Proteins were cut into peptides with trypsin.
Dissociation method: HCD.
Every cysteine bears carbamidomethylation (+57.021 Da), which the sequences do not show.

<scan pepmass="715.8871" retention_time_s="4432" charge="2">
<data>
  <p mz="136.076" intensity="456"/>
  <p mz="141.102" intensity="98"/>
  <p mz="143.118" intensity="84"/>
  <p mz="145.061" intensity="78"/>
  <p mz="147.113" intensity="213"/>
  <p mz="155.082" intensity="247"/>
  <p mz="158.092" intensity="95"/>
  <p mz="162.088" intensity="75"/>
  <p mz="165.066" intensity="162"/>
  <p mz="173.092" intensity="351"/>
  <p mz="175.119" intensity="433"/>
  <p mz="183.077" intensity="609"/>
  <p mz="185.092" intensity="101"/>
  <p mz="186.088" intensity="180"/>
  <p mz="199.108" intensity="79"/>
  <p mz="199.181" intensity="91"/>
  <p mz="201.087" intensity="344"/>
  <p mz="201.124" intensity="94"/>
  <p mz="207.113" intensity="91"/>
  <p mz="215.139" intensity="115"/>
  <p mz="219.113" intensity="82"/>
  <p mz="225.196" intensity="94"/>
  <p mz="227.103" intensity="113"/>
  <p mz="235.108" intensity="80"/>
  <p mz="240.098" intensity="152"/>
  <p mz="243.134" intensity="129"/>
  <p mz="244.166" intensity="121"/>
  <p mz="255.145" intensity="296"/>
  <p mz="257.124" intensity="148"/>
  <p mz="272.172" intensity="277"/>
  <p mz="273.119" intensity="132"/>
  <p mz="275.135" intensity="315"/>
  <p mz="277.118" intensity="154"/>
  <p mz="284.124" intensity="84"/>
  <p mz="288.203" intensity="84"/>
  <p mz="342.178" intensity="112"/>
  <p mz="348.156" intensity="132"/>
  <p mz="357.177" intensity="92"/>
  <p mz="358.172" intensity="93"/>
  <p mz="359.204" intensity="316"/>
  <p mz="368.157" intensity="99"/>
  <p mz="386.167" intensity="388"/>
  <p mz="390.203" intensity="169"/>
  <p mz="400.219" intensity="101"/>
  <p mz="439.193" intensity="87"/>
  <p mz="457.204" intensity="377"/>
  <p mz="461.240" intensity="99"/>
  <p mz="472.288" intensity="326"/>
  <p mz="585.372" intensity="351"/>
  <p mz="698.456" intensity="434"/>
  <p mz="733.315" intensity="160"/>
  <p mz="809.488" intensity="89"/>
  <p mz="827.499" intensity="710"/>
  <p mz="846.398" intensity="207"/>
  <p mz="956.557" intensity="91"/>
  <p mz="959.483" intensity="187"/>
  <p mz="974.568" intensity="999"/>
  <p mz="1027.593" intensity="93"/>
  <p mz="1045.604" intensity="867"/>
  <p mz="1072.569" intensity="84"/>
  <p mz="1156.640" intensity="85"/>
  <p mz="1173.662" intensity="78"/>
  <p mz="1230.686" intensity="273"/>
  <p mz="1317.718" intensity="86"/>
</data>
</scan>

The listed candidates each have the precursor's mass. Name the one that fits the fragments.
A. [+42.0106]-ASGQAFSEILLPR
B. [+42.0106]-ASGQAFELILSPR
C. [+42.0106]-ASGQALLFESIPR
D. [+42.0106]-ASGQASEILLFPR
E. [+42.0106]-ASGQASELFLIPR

B; [+42.0106]-ASGQAFELILSPR. Matched b and y ions by option: 11 for A, 19 for B, 12 for C, 10 for D and 10 for E.

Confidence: 99%
Fragment ions:
175.12  y1
272.17  y2
359.20  y3
472.29  y4
585.37  y5
698.46  y6
827.50  y7
974.57  y8
1045.60  y9
1173.66  y10
1230.69  y11
1317.72  y12
201.09  b2
386.17  b4
457.20  b5
733.32  b7
846.40  b8
959.48  b9
1072.57  b10
158.09  y1-NH3
255.15  y2-NH3
342.18  y3-NH3
809.49  y7-H2O
956.56  y8-H2O
1027.59  y9-H2O
1156.64  y10-NH3
183.08  b2-H2O
240.10  b3-H2O
368.16  b4-H2O
439.19  b5-H2O
173.09  a2
358.17  a4
145.06  internal SG
185.09  internal SP
186.09  internal GQ
201.12  internal LS
215.14  internal EL-CO
219.11  internal AF
243.13  internal EL
257.12  internal GQA
273.12  internal SGQ
277.12  internal FE
348.16  internal AFE
390.20  internal FEL
461.24  internal AFEL